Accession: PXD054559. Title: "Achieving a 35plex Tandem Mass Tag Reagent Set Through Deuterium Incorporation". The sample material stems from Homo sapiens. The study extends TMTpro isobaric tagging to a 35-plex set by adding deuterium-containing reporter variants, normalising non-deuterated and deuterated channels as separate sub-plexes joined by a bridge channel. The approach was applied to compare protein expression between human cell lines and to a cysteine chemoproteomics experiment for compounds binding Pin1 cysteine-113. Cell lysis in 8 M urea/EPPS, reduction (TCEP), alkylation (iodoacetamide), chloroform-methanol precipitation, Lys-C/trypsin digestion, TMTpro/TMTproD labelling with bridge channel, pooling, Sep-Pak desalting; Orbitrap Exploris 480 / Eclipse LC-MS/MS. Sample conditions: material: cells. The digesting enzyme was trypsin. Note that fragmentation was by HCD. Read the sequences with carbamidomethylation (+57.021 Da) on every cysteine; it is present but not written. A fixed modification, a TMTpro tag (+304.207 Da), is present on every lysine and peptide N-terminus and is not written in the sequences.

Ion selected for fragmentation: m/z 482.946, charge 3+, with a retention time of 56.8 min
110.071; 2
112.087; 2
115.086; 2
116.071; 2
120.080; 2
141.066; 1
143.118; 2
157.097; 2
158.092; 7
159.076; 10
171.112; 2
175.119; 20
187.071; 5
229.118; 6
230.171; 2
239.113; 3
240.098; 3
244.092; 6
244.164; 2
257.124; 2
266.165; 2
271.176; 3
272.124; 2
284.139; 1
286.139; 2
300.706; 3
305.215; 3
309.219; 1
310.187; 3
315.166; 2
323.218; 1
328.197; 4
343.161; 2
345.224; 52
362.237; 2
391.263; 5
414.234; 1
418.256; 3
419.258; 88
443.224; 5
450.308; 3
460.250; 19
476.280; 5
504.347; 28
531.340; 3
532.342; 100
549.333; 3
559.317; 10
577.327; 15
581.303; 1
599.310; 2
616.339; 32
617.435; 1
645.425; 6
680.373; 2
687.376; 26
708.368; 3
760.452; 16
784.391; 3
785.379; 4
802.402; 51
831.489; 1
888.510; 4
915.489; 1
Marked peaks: 175.119 y1 +R | 345.224 y3 +GL | 460.250 y4 +D | 559.317 y5 +V | 616.339 y6 +G | 687.376 y7 +A | 802.402 y8 +D | 915.489 y9 +I | 419.258 b1 +N | 532.342 b2 +L | 645.425 b3 +I | 760.452 b4 +D | 831.489 b5 +A | 888.510 b6 +G | 158.092 y1-NH3 | 271.176 y2-NH3 | 328.197 y3-NH3 | 443.224 y4-NH3 | 599.310 y6-NH3 | 784.391 y8-H2O | 785.379 y8-NH3 | 391.263 a1 | 504.347 a2 | 617.435 a3 | 143.118 int. GL-CO | 157.097 int. GV | 159.076 int. DA-CO | 171.112 int. GL | 187.071 int. DA | 229.118 int. ID | 244.092 int. DAG | 272.124 int. GVD | 286.139 int. DGL | 343.161 int. DAGV | 112.087 imm(R-NH3) | 305.215 cleaved tag
Putative peptide: NLIDAGVDGLR (high)
Mods: only the fixed ones; Explained intensity: 88%; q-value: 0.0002; Protein: Inosine-5'-monophosphate dehydrogenase 1 (IMPDH1, P20839); Organism: Homo sapiens; Measured neutral mass: 1445.816 Da; Order taken from the database: G9-L10